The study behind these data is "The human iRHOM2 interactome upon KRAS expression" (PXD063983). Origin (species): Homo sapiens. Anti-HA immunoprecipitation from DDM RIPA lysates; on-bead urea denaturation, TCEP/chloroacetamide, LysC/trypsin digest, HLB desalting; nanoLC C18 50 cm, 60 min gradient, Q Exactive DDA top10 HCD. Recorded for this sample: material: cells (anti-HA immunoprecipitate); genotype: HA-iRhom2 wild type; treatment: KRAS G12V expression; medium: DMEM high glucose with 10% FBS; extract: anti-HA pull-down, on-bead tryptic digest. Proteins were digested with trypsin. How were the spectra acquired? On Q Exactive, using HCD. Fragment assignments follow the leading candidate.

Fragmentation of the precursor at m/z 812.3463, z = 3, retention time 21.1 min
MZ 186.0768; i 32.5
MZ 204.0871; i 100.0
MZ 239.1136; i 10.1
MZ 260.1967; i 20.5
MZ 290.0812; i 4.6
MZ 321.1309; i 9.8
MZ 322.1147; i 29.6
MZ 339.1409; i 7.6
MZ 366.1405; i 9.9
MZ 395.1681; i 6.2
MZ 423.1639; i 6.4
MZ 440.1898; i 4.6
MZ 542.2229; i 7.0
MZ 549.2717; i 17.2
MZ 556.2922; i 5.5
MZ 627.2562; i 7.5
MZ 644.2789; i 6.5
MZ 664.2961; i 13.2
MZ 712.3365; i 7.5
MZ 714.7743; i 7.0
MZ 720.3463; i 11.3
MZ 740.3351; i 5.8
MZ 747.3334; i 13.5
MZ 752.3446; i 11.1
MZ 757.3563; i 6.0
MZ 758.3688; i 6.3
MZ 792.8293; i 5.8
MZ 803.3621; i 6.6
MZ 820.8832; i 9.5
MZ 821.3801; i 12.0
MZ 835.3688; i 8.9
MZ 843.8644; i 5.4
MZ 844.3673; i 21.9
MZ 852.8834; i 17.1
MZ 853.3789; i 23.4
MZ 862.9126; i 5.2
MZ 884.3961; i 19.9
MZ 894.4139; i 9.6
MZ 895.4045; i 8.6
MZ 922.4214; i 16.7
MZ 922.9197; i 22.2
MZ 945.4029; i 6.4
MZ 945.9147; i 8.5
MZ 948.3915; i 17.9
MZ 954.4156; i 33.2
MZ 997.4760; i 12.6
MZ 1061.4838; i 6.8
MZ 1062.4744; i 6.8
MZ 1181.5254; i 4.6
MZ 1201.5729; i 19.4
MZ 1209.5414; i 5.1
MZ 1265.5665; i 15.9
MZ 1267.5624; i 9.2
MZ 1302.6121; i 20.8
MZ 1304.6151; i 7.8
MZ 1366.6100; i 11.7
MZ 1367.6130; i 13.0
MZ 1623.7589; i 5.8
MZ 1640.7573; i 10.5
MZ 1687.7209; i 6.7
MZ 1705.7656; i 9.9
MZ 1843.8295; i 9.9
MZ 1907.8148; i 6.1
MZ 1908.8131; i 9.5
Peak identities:
m/z 260.1967: y2+ +IK
m/z 549.2717: y4+ +C(cam)E
m/z 664.2961: y5+ +D
m/z 948.3915: y7+ +HM(ox)
m/z 1061.4838: y8+ +L
m/z 1265.5665: y10+ +GF
m/z 1366.6100: y11+ +T
m/z 752.3446: y12++ +H
m/z 339.1409: b3+ +SNH
m/z 440.1898: b4+ +T
m/z 644.2789: b6+ +GF
m/z 757.3563: b7+ +L
m/z 894.4139: b8+ +H
m/z 747.3334: y6-CH4SO+
m/z 884.3961: y7-CH4SO+
m/z 997.4760: y8-CH4SO+
m/z 1201.5729: y10-CH4SO+
m/z 1302.6121: y11-CH4SO+
m/z 321.1309: b3-H2O+
m/z 322.1147: b3-NH3+
m/z 423.1639: b4-NH3+
m/z 627.2562: b6-NH3+
m/z 740.3351: b7-NH3+
m/z 714.7743: b12-NH3++
m/z 186.0768: HexNAc-H2O oxonium
m/z 204.0871: HexNAc oxonium
m/z 366.1405: HexHexNAc oxonium
m/z 852.8834: Y0++
m/z 954.4156: Y1++
m/z 1907.8148: Y1+
m/z 239.1136: int. HT
m/z 290.0812: int. C(cam)E
m/z 853.3789: Y0++ iso1
m/z 1367.6130: y11+ iso1
m/z 1908.8131: Y1+ iso1
Sequence: SN(HexNAc2Hex2)HTGFLHM(ox)DC(cam)EIK
Confidence in the match: 90%
Modifications: an N-glycan of composition HexNAc2Hex2 on N2, oxidation on M9 and carbamidomethylation on C11
Precursor mass error: +5.4 ppm
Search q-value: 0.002
From protein: Inactive rhomboid protein 2 (RHBDF2, Q6PJF5)
Residues: 583-596
Residues whose order the peaks leave open: S1-N2, G5-F6, C11-E12, I13-K14